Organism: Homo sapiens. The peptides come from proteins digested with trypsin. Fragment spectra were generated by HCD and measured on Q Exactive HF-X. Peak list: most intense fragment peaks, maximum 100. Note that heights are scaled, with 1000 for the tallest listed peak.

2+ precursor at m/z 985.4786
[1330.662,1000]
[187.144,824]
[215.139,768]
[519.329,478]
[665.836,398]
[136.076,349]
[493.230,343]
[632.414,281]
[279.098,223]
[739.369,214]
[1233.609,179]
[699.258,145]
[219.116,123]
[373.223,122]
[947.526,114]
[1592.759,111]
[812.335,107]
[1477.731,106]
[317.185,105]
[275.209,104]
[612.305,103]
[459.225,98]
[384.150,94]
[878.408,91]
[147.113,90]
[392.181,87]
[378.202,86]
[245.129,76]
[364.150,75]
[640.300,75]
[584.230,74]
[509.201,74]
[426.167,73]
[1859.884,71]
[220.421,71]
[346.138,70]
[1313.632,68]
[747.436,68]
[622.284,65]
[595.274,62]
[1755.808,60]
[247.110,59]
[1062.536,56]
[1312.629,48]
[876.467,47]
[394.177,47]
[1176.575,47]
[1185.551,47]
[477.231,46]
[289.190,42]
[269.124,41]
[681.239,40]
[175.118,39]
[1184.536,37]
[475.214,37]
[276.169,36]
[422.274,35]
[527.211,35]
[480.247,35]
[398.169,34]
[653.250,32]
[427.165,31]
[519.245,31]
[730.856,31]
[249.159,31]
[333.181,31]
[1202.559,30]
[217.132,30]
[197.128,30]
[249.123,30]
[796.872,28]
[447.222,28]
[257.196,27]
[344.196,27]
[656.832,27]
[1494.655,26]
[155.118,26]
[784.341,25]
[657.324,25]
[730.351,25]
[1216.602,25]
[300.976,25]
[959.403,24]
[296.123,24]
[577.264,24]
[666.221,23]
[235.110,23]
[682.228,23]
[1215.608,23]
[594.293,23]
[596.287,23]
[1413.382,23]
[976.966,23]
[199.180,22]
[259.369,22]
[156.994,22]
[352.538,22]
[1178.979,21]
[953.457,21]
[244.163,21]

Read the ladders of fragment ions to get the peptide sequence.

For the precursor at m/z 985.4786 in charge state 2+, the neutral mass is 1968.943 Da.

Here is the y series, read from the C-terminus and starting from water plus a proton (19.018):
y1 147.113: +128.095 = K
y2 275.209: +128.096 = K
y3 422.274: +147.065 = F
y4 519.329: +97.055 = P
y5 632.414: +113.085 = L/I
y6 747.436: +115.022 = D
y7 876.467: +129.031 = E
y(n) 1062.536: +186.069 = a mass that would fit W, or A + D, or E + G
y(n) 1176.575: +114.039 = N
y(n) 1233.609: +57.034 = G
y(n) 1330.662: +97.053 = P
y(n) 1477.731: +147.069 = F
y(n) 1592.759: +115.028 = D
y(n) 1755.808: +163.049 = Y
Whole peptide (MH+) minus the last y ion: 214.14 = a mass that would fit L/I + T

The b series goes from the N-terminus, and its starting value is a proton (1.007):
b2 215.139: +214.132 = a mass that would fit L/I + T
b3 378.202: +163.063 = Y
b4 493.230: +115.028 = D
b5 640.300: +147.070 = F

That gives [214.132]YDFPGN[186.069]EDLPFKK; these steps do not settle the rest. L is written for L/I.

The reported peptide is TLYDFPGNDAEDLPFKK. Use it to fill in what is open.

- TL: calculated 214.132, observed 214.132
- DA: calculated 186.064, observed 186.069
The peptide's calculated mass is 1968.947 Da.

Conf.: 0.99
Labelled peaks: 136.076 (imm(Y)), 147.113 (y1+), 187.144 (a2+), 197.128 (b2-H2O+), 215.139 (b2+), 217.132 (int(FP-CO)), 245.129 (int(FP)), 257.196 (y2-H2O+), 269.124 (int(PGN)), 275.209 (y2+), 276.169 (int(FK)), 279.098 (int(YD)), 373.223 (int(PFK)), 378.202 (b3+), 384.150 (int(PGND)), 392.181 (int(LYD)), 422.274 (y3+), 426.167 (int(YDF)), 475.214 (b4-H2O+), 493.230 (b4+), 519.329 (y4+), 584.230 (int(PGNDAE)), 612.305 (a5+), 622.284 (b5-H2O+), 632.414 (y5+), 640.300 (b5+), 656.832 (y12-H2O++), 657.324 (y12-NH3++), 665.836 (y12++), 730.351 (y13-H2O++), 730.856 (y13-NH3++), 739.369 (y13++), 747.436 (y6+), 796.872 (y14++), 876.467 (y7+), 878.408 (y15++), 947.526 (y8+), 976.966 (precursor-NH3++), 1062.536 (y9+), 1176.575 (y10+), 1215.608 (y11-H2O+), 1216.602 (y11-NH3+), 1233.609 (y11+), 1312.629 (y12-H2O+), 1313.632 (y12-NH3+), 1330.662 (y12+), 1477.731 (y13+), 1592.759 (y14+), 1755.808 (y15+)